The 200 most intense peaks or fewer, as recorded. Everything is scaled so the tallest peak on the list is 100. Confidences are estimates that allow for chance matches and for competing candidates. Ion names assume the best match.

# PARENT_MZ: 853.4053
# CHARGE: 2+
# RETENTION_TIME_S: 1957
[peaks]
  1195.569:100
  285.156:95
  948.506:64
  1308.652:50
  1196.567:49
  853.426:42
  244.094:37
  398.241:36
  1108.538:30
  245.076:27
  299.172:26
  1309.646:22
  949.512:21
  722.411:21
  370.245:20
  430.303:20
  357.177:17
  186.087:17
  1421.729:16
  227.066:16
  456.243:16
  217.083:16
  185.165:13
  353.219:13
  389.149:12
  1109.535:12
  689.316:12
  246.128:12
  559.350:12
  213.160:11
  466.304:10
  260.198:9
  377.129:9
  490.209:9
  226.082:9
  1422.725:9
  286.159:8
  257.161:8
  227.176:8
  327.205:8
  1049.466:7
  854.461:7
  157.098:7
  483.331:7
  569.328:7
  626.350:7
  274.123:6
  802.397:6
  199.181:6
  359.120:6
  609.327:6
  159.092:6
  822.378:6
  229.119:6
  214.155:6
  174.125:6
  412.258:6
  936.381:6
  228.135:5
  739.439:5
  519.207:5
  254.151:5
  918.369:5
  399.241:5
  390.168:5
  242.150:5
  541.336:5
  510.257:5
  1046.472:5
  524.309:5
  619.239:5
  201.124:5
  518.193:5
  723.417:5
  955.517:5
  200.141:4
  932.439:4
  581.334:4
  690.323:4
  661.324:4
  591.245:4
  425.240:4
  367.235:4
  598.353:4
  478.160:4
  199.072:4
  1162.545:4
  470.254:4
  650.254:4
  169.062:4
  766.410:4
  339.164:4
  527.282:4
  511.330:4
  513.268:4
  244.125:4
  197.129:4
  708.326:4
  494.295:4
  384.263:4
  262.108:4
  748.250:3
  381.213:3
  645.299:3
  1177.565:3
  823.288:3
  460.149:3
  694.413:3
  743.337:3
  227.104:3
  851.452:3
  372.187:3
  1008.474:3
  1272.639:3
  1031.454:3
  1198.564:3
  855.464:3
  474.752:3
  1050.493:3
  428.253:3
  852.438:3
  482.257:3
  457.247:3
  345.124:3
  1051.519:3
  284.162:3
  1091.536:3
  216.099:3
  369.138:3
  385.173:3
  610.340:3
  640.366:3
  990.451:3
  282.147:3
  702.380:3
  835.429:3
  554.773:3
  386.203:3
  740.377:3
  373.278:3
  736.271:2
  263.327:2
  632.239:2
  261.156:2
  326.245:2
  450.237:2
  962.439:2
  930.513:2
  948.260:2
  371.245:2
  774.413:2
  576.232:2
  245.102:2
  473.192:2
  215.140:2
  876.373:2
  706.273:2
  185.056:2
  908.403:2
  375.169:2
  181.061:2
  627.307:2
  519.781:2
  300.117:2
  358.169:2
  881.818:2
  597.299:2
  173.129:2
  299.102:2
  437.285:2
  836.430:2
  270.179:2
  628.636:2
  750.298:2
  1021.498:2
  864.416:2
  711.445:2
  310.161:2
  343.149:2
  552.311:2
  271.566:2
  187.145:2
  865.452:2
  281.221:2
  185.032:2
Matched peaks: y_2 +EN 262.108; y_3 +D 377.129; y_4 +I 490.209; y_5 +C[Carbamidomethyl] 650.254; b_2 +VL 213.160; b_3 +N 327.205; b_4 +E 456.243; b_5 +L 569.328; b_6 +G 626.350; b_7 +L 739.439; b_9 +DT 955.517; y_2-H2O 244.094; y_2-NH3 245.076; y_3-H2O 359.120; y_4-NH3 473.192; y_5-H2O 632.239; b_5-NH3 552.311; b_6-NH3 609.327; b_7-NH3 722.411; b_11-H2O 1198.564; a_2 185.165; a_4 428.253; a_5 541.336; a_7 711.445; b_4 isotope 457.247; b_7-NH3 isotope 723.417
Interpretation: VLNELGLDTTC[Carbamidomethyl]IDEN
Posterior probability: 0.99
Formula: C70H116N18O29S
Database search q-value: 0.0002
Stretches of unproven order: V1-L2, D8-T9, E14-N15
Apparently also in the isolation window: VGQLISC[Carbamidomethyl]PEYEGLIK, 2+, precursor 853.45. Ions: b_2 157.098; y_2 260.198; b_3 285.156; b_4 398.241; y_4 430.303; b_6 598.353; y_7 851.452; y_8 948.506; y_9 1108.538; y_10 1195.569; y_11 1308.652; y_12 1421.729

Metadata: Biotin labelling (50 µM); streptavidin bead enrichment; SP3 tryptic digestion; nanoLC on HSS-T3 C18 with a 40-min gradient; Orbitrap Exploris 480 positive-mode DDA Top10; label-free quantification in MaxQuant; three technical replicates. Conditions of this sample: organism: Plasmodium falciparum; strain: NF54; extract: streptavidin pull-down of biotinylated proteins; method: nanoLC-MS/MS Orbitrap Exploris 480 DDA positive mode. For digestion, trypsin was used. Fragmentation method: HCD.